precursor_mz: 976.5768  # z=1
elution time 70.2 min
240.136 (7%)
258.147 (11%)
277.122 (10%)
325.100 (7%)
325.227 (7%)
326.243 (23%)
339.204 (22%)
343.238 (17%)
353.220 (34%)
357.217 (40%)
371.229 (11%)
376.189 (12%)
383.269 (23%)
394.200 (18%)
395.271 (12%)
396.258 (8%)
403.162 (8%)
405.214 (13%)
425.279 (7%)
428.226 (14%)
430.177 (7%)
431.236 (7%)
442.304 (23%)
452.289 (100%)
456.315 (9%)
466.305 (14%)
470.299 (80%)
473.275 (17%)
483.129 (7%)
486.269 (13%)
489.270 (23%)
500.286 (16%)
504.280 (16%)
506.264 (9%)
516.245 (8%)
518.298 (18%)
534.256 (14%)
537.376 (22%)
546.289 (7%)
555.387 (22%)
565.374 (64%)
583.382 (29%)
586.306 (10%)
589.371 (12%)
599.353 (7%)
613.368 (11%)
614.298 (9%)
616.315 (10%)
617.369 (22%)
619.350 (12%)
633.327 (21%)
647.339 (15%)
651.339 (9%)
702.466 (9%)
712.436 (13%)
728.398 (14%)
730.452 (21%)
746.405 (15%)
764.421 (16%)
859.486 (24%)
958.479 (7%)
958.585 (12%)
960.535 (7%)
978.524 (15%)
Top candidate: VIIGSIFEV
Estimated confidence: secure
Mods: none
Formula: C47H77N9O13
Calculated mass: 975.5641 Da
Intensity explained: 53%
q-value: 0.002
Protein: Voltage-dependent P/Q-type calcium channel subunit alpha-1A (CACNA1A, O00555)
Location: 557-565
Assignments:
m/z 240.136: IGS-H2O internal
m/z 258.147: IGS internal
m/z 277.122: FE internal
m/z 326.243: b3
m/z 371.229: IIGS internal
m/z 376.189: y3-H2O
m/z 383.269: b4
m/z 394.200: y3
m/z 405.214: GSIF internal
m/z 442.304: a5
m/z 452.289: b5-H2O
m/z 470.299: b5
m/z 489.270: y4-H2O
m/z 555.387: a6
m/z 565.374: b6-H2O
m/z 583.382: b6
m/z 633.327: y6-H2O
m/z 651.339: y6
m/z 702.466: a7
m/z 712.436: b7-H2O
m/z 730.452: b7
m/z 746.405: y7-H2O
m/z 764.421: y7
m/z 859.486: b8

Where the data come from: The analysed material came from Homo sapiens. Sample details: material: pancreatic islets; clinical group: non-diabetic donor; treatment: none (untreated); extract: HLA class I-bound peptides (W6/32 immunoprecipitation). A protease was not used on the sample before the peptides were measured. Recorded on timsTOF SCP.